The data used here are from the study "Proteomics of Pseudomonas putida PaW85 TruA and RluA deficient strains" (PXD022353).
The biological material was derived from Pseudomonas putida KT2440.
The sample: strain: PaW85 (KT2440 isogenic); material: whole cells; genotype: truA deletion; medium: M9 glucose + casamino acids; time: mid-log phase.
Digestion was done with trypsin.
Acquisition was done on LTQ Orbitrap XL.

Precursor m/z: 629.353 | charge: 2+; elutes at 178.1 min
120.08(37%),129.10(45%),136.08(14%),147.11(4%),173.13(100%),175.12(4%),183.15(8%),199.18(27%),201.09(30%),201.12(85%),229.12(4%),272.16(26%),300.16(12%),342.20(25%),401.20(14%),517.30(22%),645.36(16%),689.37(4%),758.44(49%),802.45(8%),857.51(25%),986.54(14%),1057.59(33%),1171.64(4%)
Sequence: SLAEVLQGELAK
Estimated confidence: 90%
Monoisotopic mass: 1256.6976 Da
Intensity explained: 83%
From protein: Nickel ABC transporter periplasmic binding protein (nikA, Q88HL4)
Protein's organism: Pseudomonas putida
Ions assigned:
129.10 y1-H2O
147.11 y1
173.13 a2
201.09 int(AE)
201.12 b2
229.12 int(EV)
272.16 b3
300.16 int(AEV)
342.20 int(EVL)
401.20 b4
517.30 y5
645.36 y6
758.44 y7
857.51 y8
986.54 y9
1057.59 y10